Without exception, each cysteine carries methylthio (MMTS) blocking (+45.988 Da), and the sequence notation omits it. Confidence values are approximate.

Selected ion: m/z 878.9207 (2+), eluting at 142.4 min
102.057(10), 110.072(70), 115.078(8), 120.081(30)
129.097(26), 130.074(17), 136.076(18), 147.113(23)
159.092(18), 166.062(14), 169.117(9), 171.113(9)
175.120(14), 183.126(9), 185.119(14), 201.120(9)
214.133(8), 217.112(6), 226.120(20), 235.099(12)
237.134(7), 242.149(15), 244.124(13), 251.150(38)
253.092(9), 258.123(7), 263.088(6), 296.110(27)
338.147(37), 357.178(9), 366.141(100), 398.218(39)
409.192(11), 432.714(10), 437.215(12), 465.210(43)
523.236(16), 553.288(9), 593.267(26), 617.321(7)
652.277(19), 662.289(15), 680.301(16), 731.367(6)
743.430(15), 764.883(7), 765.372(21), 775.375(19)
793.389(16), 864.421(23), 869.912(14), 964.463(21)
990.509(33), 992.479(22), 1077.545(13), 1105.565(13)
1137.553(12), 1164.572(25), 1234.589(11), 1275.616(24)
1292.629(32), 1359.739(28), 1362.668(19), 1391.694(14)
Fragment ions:
y1 +K: 147.113
y2 +C: 296.110
y3 +L: 409.192
y4 +N: 523.236
y5 +E: 652.277
y6 +L: 765.372
y8 +AQ: 964.463
y9 +L: 1077.545
y10 +S: 1164.572
y11 +Q: 1292.629
y12 +V: 1391.694
y13++ +H: 764.883
b3 +[Acetyl]-ADH: 366.141
b4 +V: 465.210
b5 +Q: 593.267
b6 +S: 680.301
b7 +L: 793.389
b8 +A: 864.421
b8++: 432.714
b9 +Q: 992.479
b10 +L: 1105.565
b10++: 553.288
b13++ +ENL: 731.367
y11-NH3: 1275.616
b6-H2O: 662.289
b7-H2O: 775.375
a3: 338.147
a4: 437.215
precursor-H2O++: 869.912
internal-HV: 237.134
internal-QL: 242.149
internal-DH: 253.092
internal-LC: 263.088
internal-LEN: 357.178
H immonium: 110.072
Suggested sequence: [Acetyl]-ADHVQSLAQLENLCK, 99%
Modified residues: acetylation on the N-terminus
Formula: C73H121N21O25S2
Calculated mass: 1755.8284 Da
Precursor error: -0.9 ppm
Protein's organism: Gallus gallus
Order not fixed by the main ion series: A1-D2

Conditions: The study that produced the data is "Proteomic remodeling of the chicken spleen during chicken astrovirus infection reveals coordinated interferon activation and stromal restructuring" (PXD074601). Material from Gallus gallus was analysed. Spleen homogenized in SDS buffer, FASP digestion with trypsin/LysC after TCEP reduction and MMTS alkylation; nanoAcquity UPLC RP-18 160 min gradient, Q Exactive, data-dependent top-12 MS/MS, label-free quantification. Conditions of this sample: strain: specific-pathogen-free White Leghorn; material: spleen; time: 4 days post-infection. Proteolysis was carried out with trypsin. The data come from Q Exactive.